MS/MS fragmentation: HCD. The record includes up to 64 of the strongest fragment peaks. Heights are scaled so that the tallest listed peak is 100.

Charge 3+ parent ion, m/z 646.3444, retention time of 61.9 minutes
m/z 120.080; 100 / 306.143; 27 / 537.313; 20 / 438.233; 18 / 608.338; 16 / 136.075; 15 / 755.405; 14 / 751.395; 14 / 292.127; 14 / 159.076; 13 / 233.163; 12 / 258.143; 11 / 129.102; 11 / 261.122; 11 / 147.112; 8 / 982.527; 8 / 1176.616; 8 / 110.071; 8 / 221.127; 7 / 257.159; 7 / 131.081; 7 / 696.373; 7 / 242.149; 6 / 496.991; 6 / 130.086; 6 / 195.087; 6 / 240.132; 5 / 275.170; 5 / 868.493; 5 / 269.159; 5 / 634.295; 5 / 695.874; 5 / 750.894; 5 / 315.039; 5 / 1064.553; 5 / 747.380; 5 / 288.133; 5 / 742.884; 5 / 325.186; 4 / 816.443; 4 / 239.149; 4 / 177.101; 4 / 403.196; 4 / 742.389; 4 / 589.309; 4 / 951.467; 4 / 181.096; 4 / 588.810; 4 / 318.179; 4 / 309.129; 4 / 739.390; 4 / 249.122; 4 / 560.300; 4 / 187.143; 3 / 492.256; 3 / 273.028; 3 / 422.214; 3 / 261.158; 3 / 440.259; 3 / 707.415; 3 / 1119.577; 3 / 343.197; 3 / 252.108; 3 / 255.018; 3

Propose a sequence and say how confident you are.
TGFLQTLGHNLFGIYQK
Confidence in the match: 99%
Not ruled out: none close

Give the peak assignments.
110.07 -> imm(H), 120.08 -> imm(F), 129.10 -> y1-H2O, 130.09 -> y1-NH3, 131.08 -> a2, 136.08 -> imm(Y), 147.11 -> y1, 159.08 -> b2, 195.09 -> internal GH, 233.16 -> internal FL-CO, 242.15 -> internal LQ, 252.11 -> internal HN, 257.16 -> y2-H2O, 258.14 -> y2-NH3, 261.16 -> internal FL, 275.17 -> y2, 288.13 -> b3-H2O, 292.13 -> internal YQ, 306.14 -> b3, 309.13 -> internal GHN, 318.18 -> internal GFL, 325.19 -> internal LQT-H2O, 343.20 -> internal LQT, 422.21 -> internal LGHN, 438.23 -> y3, 560.30 -> y9^2, 588.81 -> y10^2, 589.31 -> y10^2 isotope, 608.34 -> y5, 695.87 -> y12^2, 696.37 -> y12^2 isotope, 750.89 -> y13-H2O^2, 751.40 -> y13-NH3^2, 755.41 -> y6, 816.44 -> y14^2, 868.49 -> y7, 982.53 -> y8, 1176.62 -> y10

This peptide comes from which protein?
Intelectin-1 (ITLN1, Q8WWA0), residues 173 to 189.

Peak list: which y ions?
y1, y2, y3, y5, y6, y7, y8, y9, y10, y12 and y14.

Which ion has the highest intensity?
mz=120.080; ion=imm(F); description=the immonium ion of phenylalanine